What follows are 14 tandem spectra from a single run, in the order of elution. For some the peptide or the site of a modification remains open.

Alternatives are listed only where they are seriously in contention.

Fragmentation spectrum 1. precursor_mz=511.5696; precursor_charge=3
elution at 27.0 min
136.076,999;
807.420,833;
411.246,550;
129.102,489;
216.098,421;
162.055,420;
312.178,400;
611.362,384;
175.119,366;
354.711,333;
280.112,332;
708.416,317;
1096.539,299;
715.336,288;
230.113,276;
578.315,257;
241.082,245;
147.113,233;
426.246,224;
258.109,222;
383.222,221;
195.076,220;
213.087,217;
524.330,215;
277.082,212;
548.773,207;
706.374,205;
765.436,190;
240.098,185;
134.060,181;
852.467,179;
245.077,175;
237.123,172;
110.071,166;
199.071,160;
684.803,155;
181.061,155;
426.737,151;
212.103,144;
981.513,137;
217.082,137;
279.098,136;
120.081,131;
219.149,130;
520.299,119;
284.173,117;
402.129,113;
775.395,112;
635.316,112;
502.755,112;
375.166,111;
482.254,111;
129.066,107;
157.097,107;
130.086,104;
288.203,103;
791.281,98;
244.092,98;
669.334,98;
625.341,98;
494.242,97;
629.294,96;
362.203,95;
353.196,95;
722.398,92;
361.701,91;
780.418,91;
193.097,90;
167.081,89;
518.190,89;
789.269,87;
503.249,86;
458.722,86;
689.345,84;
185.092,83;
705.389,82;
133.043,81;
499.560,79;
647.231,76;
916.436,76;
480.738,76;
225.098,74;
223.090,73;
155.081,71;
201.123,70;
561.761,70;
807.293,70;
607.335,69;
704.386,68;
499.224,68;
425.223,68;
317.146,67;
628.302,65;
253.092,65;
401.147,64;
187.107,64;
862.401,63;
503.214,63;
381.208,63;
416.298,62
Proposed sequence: unidentified

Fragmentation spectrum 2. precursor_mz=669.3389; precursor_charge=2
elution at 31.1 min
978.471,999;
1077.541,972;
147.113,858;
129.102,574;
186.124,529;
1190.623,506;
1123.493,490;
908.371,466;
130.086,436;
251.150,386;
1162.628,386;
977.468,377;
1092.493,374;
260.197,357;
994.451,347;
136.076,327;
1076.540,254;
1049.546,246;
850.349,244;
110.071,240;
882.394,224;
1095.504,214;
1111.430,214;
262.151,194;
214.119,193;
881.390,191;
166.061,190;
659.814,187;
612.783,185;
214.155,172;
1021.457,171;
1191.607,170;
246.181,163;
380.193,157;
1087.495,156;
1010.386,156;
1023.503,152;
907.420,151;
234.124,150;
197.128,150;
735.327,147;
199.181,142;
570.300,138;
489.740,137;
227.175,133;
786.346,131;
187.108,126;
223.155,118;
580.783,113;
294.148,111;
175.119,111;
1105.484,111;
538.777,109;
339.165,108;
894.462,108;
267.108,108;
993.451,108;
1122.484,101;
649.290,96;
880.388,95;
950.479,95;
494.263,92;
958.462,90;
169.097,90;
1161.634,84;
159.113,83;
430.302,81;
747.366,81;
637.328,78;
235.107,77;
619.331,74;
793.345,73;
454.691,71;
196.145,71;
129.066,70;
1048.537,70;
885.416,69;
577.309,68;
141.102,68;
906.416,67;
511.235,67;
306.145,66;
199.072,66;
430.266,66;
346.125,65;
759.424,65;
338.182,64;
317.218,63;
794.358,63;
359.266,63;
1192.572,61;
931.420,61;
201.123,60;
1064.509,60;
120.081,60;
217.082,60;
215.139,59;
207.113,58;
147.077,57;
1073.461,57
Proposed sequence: SRQEYEDIAVK (prob. 65%)
Ion assignments:
- 147.113: y1
- 129.102: y1-H2O
- 908.371: b7
- 130.086: y1-NH3
- 1092.493: b9
- 136.076: Imm-Y
- 1021.457: b8
- 246.181: y2
- 430.302: y4
- 793.345: b6
- 454.691: b7²⁺
- 511.235: b8²⁺
- 317.218: y3

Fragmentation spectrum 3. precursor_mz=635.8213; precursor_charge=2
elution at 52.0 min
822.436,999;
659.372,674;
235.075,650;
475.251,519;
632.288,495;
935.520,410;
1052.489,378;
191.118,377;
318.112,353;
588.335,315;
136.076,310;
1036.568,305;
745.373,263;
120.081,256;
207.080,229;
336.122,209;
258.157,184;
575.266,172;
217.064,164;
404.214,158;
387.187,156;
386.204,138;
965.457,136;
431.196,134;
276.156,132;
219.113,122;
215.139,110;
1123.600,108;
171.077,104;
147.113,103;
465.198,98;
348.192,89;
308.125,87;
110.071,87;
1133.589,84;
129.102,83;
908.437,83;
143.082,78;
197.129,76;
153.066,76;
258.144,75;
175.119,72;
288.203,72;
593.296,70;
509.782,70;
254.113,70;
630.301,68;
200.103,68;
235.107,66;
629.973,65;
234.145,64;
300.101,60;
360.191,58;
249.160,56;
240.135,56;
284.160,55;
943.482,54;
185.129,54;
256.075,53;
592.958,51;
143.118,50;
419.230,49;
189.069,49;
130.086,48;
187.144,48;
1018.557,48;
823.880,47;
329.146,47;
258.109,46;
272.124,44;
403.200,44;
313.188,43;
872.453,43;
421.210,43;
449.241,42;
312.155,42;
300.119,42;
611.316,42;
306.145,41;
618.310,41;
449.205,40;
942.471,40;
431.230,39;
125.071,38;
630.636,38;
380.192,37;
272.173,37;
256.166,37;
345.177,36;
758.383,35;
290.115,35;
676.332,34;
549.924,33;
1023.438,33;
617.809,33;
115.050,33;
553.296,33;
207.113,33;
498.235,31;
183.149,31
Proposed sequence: M(+15.99)STMLSSLKEK (prob. 30%)
Ion assignments:
- 235.075: b2
- 935.520: y8
- 318.112: b3-H2O
- 1036.568: y9
- 207.080: a2
- 336.122: b3
- 217.064: b2-H2O
- 276.156: y2
- 1123.600: y10
- 171.077: b2-CH4SO
- 147.113: y1
- 308.125: a3
- 129.102: y1-H2O
- 258.144: y2-H2O
- 509.782: y9-H2O²⁺
- 130.086: y1-NH3
- 1018.557: y9-H2O
- 272.124: b3-CH4SO
- 553.296: y10-H2O²⁺

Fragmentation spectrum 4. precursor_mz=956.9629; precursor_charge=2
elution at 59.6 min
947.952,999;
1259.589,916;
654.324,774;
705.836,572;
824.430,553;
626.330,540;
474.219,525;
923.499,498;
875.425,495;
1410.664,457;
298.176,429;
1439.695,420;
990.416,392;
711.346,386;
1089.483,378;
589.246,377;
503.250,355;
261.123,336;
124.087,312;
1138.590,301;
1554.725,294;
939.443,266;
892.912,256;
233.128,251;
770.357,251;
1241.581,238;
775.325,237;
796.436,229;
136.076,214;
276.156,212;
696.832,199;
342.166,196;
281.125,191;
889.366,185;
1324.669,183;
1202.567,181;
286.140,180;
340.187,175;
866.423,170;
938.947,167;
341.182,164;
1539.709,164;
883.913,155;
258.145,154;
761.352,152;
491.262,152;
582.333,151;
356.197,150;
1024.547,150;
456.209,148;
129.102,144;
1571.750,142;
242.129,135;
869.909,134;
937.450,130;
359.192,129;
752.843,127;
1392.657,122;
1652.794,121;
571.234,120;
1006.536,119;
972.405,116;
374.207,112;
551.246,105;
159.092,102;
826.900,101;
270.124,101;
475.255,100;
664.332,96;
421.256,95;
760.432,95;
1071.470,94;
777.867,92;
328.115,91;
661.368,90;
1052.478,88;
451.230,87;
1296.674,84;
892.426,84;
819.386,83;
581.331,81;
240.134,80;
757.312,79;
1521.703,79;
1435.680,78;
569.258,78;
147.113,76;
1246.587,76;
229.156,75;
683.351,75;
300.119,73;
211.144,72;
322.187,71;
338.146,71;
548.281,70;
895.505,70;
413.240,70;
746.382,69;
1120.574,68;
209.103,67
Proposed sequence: no reliable match

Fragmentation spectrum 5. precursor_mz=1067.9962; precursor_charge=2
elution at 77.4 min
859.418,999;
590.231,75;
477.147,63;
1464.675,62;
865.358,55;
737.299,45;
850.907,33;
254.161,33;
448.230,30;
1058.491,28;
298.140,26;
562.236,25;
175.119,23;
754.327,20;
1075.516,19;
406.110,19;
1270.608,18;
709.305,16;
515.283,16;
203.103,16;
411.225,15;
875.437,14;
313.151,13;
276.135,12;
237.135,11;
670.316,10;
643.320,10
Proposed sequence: none found
Seems to contain ions of: EATDPRPYEAENAIESWR (2+), giving y1 175.119, y3 448.230, b6 670.316, y7 875.437, y9 1075.516, y12 1464.675

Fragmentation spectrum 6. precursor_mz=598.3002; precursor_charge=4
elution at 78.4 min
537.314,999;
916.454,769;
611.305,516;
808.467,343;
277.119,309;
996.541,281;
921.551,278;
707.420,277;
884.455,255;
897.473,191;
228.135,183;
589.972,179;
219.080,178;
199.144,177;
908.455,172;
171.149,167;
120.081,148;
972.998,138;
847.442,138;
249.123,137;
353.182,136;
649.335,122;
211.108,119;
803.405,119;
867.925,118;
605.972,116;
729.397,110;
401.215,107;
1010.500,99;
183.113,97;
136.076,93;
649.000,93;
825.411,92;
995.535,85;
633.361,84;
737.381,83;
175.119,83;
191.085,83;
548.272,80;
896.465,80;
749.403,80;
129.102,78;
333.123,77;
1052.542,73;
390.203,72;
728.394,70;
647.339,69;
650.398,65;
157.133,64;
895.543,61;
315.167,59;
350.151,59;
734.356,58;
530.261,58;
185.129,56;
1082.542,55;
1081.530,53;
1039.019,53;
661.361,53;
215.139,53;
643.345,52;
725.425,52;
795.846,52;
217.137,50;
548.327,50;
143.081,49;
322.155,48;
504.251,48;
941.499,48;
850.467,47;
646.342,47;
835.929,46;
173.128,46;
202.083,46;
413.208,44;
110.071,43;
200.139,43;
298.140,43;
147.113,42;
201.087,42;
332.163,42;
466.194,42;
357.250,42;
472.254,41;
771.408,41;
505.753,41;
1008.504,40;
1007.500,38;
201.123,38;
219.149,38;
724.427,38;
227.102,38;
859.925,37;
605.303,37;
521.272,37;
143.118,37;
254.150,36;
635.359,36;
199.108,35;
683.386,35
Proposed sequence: LNSMLPEAERLEPFSM(+15.99)KPER (prob. 90%)
Backbone bonds with an ion: 9 of 19
Source protein: BLOC-1-related complex subunit 5 (Borcs5, Q9D920)
Ion assignments:
- 916.454: y15²⁺
- 611.305: y15³⁺
- 884.455: y15-CH4SO²⁺
- 228.135: b2
- 120.081: Imm-F
- 972.998: y16²⁺
- 649.335: y16³⁺+i
- 211.108: b2-NH3
- 803.405: y13²⁺
- 867.925: y14²⁺
- 401.215: y3
- 649.000: y16³⁺
- 175.119: y1
- 333.123: internal NSM
- 315.167: b3
- 504.251: y8²⁺
- 835.929: y14-CH4SO²⁺
- 200.139: a2
- 298.140: b3-NH3
- 332.163: internal SML
- 472.254: y8-CH4SO²⁺
- 771.408: y13-CH4SO²⁺
- 1008.504: y8+i
- 1007.500: y8

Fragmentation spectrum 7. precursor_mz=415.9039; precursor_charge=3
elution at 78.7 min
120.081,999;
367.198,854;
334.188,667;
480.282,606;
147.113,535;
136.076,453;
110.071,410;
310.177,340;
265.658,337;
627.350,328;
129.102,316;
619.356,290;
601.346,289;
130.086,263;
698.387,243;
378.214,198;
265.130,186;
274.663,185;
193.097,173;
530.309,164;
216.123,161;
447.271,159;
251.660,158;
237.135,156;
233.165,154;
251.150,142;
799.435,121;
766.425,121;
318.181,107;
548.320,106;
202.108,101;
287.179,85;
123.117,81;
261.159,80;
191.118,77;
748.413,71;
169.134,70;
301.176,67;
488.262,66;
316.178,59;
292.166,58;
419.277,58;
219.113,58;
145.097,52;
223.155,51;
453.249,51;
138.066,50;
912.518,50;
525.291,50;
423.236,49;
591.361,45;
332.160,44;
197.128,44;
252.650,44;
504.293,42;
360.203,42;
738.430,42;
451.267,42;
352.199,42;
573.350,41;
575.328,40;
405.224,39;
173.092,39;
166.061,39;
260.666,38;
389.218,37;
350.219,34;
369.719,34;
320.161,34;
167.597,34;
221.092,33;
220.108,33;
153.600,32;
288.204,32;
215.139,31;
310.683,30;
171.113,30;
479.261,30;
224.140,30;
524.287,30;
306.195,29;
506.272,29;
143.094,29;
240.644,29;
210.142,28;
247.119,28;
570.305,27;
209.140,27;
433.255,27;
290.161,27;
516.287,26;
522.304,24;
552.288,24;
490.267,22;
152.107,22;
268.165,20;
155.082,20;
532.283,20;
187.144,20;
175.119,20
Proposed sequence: PVHLTAFLGYK (prob. 90%)
Backbone bonds with an ion: 9 of 10
Ion assignments:
- 120.081: Imm-F
- 367.198: y3
- 334.188: b3
- 480.282: y4
- 147.113: y1
- 136.076: Imm-Y
- 110.071: Imm-H
- 310.177: y2
- 265.658: b5-H2O²⁺
- 627.350: y5
- 129.102: y1-H2O
- 619.356: b6
- 601.346: b6-H2O
- 130.086: y1-NH3
- 698.387: y6
- 274.663: b5²⁺
- 193.097: internal GY-CO
- 530.309: b5-H2O
- 447.271: b4
- 237.135: internal VH
- 233.165: internal FL-CO
- 251.150: internal HL
- 799.435: y7
- 766.425: b7
- 318.181: internal FLG
- 548.320: b5
- 261.159: internal FL
- 191.118: internal AF-CO
- 748.413: b7-H2O
- 169.134: a2
- 301.176: b6-H2O²⁺
- 316.178: b3-H2O
- 292.166: y2-H2O
- 419.277: a4
- 219.113: internal AF
- 145.097: internal TA-CO
- 223.155: internal HL-CO
- 912.518: y8
- 525.291: y9²⁺
- 423.236: internal HLTA
- 591.361: a6
- 197.128: b2
- 738.430: a7
- 451.267: internal VHLT
- 352.199: internal HLT
- 173.092: internal TA
- 389.218: internal AFLG
- 350.219: internal VHL
- 320.161: internal TAF
- 167.597: b3²⁺
- 221.092: internal GY
- 215.139: internal LT
- 171.113: internal LG
- 224.140: b4²⁺
- 306.195: a3
- 240.644: y4²⁺
- 209.140: internal VH-CO
- 516.287: y9-H2O²⁺
- 155.082: internal TA-H2O
- 187.144: internal LT-CO

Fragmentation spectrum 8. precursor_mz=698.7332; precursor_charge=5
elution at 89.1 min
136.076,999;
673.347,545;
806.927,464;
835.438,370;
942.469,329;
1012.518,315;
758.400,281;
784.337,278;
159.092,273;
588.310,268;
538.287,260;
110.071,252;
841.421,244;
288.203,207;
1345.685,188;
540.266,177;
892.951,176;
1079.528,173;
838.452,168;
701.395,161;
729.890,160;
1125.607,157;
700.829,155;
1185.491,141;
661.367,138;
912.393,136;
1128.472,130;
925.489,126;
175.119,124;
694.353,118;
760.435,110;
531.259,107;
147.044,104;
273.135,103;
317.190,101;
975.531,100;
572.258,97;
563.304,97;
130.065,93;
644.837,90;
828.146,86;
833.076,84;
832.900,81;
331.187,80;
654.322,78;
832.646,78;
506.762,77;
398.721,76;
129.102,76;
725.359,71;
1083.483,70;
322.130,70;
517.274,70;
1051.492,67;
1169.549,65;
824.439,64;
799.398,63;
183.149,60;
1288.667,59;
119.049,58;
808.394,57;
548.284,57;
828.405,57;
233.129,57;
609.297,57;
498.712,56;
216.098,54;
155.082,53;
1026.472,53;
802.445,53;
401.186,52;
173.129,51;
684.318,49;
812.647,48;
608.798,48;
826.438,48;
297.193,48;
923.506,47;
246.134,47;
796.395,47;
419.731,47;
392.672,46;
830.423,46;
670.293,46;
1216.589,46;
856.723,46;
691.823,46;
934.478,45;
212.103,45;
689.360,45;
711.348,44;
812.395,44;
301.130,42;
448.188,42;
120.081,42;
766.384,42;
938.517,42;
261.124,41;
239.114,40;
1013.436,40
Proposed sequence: not identified

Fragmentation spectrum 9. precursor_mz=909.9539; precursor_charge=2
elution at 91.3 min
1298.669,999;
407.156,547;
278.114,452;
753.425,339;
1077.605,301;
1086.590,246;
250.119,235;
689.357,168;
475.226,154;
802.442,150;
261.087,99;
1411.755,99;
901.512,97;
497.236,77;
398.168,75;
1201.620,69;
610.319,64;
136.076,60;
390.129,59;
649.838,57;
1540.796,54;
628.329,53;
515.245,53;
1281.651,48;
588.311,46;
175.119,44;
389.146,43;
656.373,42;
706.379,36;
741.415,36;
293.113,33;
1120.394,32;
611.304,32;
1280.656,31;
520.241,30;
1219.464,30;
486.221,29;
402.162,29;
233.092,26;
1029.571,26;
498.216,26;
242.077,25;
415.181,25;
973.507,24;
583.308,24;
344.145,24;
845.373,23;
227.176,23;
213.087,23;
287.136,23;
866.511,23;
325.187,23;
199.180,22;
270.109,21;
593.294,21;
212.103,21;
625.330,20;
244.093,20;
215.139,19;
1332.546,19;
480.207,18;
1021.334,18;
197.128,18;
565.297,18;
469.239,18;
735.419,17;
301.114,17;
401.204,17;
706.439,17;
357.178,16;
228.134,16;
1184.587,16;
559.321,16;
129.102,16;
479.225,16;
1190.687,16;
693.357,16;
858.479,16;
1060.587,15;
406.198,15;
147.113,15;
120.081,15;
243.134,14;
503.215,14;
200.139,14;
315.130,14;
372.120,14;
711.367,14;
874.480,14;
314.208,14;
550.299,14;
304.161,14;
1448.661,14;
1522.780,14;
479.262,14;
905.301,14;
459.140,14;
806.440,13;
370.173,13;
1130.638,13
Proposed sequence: no confident match
Seems to contain ions of: ILSAENIPNLPPGGGLAGK (2+), giving y1 147.113, b2 227.176, b3 314.208, y7 559.321, b6 628.329, y8 656.373, b7 741.415, y9 753.425, y10 866.511, y12 1077.605, y13 1190.687

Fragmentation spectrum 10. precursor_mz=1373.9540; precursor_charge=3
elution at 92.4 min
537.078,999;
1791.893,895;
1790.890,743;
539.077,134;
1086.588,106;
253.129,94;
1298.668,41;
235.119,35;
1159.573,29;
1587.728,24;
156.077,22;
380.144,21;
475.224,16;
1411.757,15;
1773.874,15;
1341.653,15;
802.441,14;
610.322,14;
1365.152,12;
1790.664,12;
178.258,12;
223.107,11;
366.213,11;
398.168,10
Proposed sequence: no reliable match

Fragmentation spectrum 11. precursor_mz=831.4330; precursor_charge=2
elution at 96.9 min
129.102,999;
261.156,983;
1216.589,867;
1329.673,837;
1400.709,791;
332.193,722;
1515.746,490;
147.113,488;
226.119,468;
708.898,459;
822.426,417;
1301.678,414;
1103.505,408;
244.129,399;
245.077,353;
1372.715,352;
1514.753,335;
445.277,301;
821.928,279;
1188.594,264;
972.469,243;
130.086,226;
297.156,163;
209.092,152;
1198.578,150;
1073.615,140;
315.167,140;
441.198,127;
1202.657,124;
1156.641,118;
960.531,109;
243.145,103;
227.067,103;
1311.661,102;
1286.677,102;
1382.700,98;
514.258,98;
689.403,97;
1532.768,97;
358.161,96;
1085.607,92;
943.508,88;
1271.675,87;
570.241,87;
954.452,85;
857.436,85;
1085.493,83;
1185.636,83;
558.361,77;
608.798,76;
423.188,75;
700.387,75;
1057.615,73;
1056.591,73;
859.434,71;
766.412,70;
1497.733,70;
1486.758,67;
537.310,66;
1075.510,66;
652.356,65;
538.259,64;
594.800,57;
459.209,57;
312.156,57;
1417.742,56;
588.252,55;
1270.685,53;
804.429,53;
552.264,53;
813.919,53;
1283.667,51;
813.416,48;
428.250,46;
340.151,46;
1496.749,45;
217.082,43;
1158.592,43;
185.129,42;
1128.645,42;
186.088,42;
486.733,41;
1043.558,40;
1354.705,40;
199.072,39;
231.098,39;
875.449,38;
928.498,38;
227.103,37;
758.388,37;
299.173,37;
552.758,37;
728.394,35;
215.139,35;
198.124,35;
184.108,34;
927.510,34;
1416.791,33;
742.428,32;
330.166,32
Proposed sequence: IESERIHHGVIEDK (prob. 40%)
Ion assignments:
- 129.102: y1-H2O
- 1400.709: b12
- 1515.746: b13
- 147.113: y1
- 822.426: p-H2O²⁺
- 244.129: y2-H2O
- 130.086: y1-NH3
- 441.198: b4-H2O
- 1382.700: b12-H2O
- 358.161: internal IED
- 1271.675: b11
- 1185.636: y10-H2O
- 1497.733: b13-H2O
- 459.209: b4
- 312.156: b3-H2O
- 340.151: internal IED-H2O
- 1158.592: b10
- 758.388: b13²⁺
- 728.394: b6
- 215.139: a2
- 330.166: b3

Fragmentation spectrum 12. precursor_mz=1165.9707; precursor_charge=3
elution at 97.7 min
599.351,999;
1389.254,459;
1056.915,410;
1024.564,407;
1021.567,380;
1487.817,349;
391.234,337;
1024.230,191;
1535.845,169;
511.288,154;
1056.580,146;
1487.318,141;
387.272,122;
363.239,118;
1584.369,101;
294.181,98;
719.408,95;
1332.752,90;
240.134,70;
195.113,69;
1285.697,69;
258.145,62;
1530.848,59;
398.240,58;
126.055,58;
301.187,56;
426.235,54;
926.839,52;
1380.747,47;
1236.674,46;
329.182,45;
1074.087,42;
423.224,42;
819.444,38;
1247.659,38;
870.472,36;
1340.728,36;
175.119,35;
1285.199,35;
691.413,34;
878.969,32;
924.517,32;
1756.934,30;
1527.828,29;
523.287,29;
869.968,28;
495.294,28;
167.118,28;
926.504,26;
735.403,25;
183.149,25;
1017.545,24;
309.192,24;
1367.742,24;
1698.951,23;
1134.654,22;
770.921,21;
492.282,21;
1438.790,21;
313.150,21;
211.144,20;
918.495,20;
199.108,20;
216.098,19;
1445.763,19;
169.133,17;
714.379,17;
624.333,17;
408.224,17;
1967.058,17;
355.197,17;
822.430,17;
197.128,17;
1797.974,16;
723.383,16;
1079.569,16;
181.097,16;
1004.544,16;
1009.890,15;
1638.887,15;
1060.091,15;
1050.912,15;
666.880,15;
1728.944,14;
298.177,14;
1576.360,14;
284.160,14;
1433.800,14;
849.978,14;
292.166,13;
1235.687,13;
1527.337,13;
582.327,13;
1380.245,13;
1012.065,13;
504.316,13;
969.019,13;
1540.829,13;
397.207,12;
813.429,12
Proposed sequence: LSGAPPPVPPASVRPC(+57.02)LTPAPTPTIPPIDPDVLR (prob. 99%)
Backbone bonds with an ion: 18 of 33
Source protein: BLOC-1-related complex subunit 6 (Borcs6, Q9D6W8)
Ion assignments:
- 599.351: y5
- 1389.254: y26²⁺
- 1021.567: y9
- 1487.817: y28²⁺+i
- 391.234: internal PPPV
- 1535.845: y29²⁺
- 511.288: y9²⁺
- 1487.318: y28²⁺
- 387.272: y3
- 1584.369: y30²⁺
- 294.181: internal PPV
- 719.408: b8
- 1332.752: y12
- 240.134: b3-H2O
- 195.113: internal PP
- 258.145: b3
- 1530.848: y14
- 398.240: a5
- 301.187: a4
- 426.235: b5
- 1380.747: y26-NH3²⁺
- 329.182: b4
- 423.224: internal PPID
- 1340.728: y25²⁺
- 175.119: y1
- 691.413: a8
- 924.517: y8
- 1527.828: y29-NH3²⁺+i
- 523.287: b6
- 495.294: a6
- 167.118: internal PP-CO
- 183.149: internal IP-CO
- 1698.951: y16
- 1134.654: y10
- 1438.790: y27²⁺
- 313.150: internal SGAP
- 211.144: internal IP
- 199.108: internal TP
- 216.098: internal SGA
- 169.133: internal PV-CO
- 714.379: y6
- 408.224: b5-H2O
- 355.197: internal PASV
- 197.128: internal PV
- 1797.974: b18
- 181.097: internal TP-H2O
- 1004.544: y9-NH3
- 666.880: y12²⁺
- 1433.800: y13
- 849.978: y16²⁺
- 292.166: internal PPP
- 1527.337: y29-NH3²⁺
- 582.327: y5-NH3
- 1380.245: y26-H2O²⁺
- 397.207: internal PTPT

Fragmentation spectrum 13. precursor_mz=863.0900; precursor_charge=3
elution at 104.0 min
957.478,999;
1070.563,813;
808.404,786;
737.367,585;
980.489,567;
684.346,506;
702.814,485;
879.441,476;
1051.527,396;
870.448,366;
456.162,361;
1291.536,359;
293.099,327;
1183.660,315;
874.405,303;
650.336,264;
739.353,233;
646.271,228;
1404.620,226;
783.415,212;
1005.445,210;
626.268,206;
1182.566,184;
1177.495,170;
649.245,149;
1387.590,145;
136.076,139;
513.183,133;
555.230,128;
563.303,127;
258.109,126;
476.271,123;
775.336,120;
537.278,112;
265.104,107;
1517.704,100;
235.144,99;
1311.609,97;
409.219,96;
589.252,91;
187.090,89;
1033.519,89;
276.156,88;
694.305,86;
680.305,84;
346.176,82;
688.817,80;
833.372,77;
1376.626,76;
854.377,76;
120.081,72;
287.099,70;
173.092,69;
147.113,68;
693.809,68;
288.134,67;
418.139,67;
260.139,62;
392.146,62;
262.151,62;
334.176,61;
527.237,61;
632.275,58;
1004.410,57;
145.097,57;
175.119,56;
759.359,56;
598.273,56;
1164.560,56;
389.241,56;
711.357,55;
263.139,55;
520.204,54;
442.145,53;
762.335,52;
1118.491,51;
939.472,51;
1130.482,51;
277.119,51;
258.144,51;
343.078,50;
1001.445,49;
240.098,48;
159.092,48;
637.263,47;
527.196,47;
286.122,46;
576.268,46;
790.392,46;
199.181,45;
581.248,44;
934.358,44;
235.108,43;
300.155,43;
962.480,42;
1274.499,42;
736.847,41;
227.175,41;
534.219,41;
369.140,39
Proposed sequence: TWSRDEVMGDNLLLSSVFQFSR (prob. 99%)
Backbone bonds with an ion: 16 of 21
Source protein: Centrosomal protein of 170 kDa (Cep170, Q6A065)
Ion assignments:
- 957.478: y8
- 1070.563: y9
- 684.346: y5
- 702.814: b12²⁺
- 870.448: y7
- 1291.536: b11
- 874.405: b7
- 646.271: b11²⁺
- 1404.620: b12
- 783.415: y6
- 1005.445: b8
- 1177.495: b10
- 1387.590: b12-NH3
- 775.336: b6
- 537.278: y4
- 1517.704: b13
- 409.219: y3
- 589.252: b10²⁺
- 694.305: b12-NH3²⁺
- 1376.626: a12
- 120.081: Imm-F
- 287.099: internal GDN
- 693.809: b12-H2O²⁺
- 288.134: b2
- 418.139: internal MGDN
- 260.139: a2
- 262.151: y2
- 334.176: internal SVF
- 175.119: y1
- 759.359: b13²⁺
- 939.472: y8-H2O
- 159.092: Imm-W
- 637.263: b11-H2O²⁺
- 199.181: internal LL-CO
- 235.108: internal FS
- 962.480: y17-H2O²⁺
- 1274.499: b11-NH3
- 227.175: internal LL

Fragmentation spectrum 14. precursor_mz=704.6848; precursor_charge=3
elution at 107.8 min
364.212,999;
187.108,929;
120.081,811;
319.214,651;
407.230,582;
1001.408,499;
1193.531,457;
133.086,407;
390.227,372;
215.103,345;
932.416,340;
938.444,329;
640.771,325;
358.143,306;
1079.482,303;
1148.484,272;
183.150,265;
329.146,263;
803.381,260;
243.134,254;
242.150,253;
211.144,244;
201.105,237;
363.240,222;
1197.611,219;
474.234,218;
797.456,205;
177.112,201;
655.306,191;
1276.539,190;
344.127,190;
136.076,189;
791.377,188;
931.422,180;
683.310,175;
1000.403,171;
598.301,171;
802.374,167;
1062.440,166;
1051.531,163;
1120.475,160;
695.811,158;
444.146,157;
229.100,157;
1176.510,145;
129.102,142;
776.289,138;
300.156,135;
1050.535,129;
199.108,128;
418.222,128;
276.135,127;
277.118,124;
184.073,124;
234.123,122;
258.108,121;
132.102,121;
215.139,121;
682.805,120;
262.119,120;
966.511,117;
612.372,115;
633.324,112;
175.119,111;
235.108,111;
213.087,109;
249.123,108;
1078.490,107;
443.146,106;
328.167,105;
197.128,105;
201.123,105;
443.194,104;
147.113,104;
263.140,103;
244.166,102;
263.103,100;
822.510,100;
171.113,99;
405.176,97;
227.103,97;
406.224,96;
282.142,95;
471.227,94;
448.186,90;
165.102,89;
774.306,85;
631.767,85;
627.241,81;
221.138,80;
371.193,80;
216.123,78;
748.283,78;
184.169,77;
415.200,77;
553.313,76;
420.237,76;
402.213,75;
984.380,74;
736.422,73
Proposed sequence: no peptide assigned

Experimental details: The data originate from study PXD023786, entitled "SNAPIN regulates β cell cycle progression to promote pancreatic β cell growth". Organism of origin: Mus musculus. The sample: strain: Min6; material: pancreatic beta cell line cells; treatment: anti-Flag pull-down; extract: Flag immunoprecipitation eluate. Enzymatic digestion was performed using trypsin. For these measurements the instrument was Orbitrap Fusion Lumos and fragmentation was done by HCD.